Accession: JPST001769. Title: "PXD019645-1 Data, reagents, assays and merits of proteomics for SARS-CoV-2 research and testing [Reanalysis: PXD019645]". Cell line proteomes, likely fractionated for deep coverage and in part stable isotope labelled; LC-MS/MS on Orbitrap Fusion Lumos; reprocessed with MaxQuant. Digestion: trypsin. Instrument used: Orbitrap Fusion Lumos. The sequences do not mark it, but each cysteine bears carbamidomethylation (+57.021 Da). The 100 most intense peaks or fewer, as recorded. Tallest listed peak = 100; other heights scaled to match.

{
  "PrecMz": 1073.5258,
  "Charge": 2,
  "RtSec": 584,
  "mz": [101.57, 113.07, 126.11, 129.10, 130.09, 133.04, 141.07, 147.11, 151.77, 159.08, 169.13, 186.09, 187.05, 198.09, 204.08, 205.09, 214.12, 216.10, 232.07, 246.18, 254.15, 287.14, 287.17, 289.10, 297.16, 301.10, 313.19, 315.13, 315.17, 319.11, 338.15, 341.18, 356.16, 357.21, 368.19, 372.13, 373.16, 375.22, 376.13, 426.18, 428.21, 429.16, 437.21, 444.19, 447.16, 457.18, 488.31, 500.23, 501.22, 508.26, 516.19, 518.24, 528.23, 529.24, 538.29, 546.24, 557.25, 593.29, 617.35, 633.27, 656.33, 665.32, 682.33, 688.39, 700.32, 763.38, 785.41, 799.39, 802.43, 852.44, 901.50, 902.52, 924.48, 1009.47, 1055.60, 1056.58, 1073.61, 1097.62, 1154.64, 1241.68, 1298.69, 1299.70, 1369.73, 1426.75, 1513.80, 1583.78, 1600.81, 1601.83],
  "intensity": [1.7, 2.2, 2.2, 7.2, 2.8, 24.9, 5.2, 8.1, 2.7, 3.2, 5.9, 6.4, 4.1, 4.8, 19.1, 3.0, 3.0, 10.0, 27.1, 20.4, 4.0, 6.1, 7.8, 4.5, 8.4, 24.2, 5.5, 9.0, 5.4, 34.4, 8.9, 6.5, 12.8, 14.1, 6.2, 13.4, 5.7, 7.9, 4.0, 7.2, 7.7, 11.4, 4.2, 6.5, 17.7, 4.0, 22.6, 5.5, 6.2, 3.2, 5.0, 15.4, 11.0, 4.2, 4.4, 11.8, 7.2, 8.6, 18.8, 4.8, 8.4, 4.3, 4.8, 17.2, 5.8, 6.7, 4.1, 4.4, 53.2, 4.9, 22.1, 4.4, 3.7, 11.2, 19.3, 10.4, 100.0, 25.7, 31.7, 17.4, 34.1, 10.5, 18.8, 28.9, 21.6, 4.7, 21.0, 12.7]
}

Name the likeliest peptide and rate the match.
CASAGVSSGAGSGPVVNAELEVK [0.99]

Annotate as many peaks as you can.
ion	m/z
y(1)	147.11
y(2)	246.18
y(3)	375.22
y(4)	488.31
y(5)	617.35
y(6)	688.39
y(7)	802.43
y(8)	901.50
y(10)	1097.62
y(11)	1154.64
y(12)	1241.68
y(13)	1298.69
y(14)	1369.73
y(15)	1426.75
y(16)	1513.80
y(17)	1600.81
b(2)	232.07
b(3)	319.11
b(5)	447.16
b(6)	546.24
b(7)	633.27
y(1)-H2O	129.10
y(1)-NH3	130.09
y(3)-H2O	357.21
y(7)-NH3	785.41
y(17)-NH3	1583.78
b(3)-H2O	301.10
b(4)-H2O	372.13
b(5)-H2O	429.16
b(6)-H2O	528.23
a(1)	133.04
a(2)	204.08
a(6)	518.24
internal AS-H2O	141.07
internal AS	159.08
internal NA	186.09
internal SAG-H2O	198.09
internal VN	214.12
internal SAG	216.10
internal GPV	254.15
internal ASAG	287.14
internal VVN	313.19
internal NAE	315.13
internal SAGV	315.17
internal SGPV	341.18
internal NAEL	428.21
y(17) iso1	1601.83

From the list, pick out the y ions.
y1, y2, y3, y4, y5, y6, y7, y8, y10, y11, y12, y13, y14, y15, y16 and y17.

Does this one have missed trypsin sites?
The peptide contains none.